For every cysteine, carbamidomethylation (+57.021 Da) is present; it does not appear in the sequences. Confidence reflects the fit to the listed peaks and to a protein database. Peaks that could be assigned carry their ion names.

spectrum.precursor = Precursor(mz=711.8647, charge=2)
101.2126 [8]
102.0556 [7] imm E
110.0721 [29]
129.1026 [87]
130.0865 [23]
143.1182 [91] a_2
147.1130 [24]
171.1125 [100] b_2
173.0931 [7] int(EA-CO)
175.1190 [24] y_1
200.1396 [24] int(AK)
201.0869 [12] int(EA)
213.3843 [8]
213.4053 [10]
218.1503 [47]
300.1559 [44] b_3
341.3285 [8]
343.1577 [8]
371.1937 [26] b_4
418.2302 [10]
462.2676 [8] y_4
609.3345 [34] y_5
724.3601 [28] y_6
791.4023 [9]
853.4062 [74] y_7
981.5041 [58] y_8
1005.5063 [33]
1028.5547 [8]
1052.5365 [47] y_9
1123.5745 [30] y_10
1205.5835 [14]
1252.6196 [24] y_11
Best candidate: AVEAAKEDFSTVR
Posterior probability: 0.99
PTMs: none
Elemental formula: C61H99N17O22
Calculated mass: 1421.7151 Da
Precursor error: -0.1 ppm
Protein match: Ribosome-recycling factor (frr, A0A4Y4B2C8)
Residues: 16-28
Observed mass: 1421.715 Da
Order taken from the database: A1-V2, S10-V12
Another precursor seems to contribute: ARYTEAVVDAEAK, 2+, precursor 711.87. Ions: y_1 at 147.11; y_2 at 218.15; y_4 at 418.23; b_7 at 791.40; b_9 at 1005.51; b_11 at 1205.58

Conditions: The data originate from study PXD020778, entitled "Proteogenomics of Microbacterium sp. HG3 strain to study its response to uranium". The biological material was derived from Microbacterium sp. Recorded for this sample: strain: HG3. Cleavage enzyme: trypsin. Run on Q Exactive HF.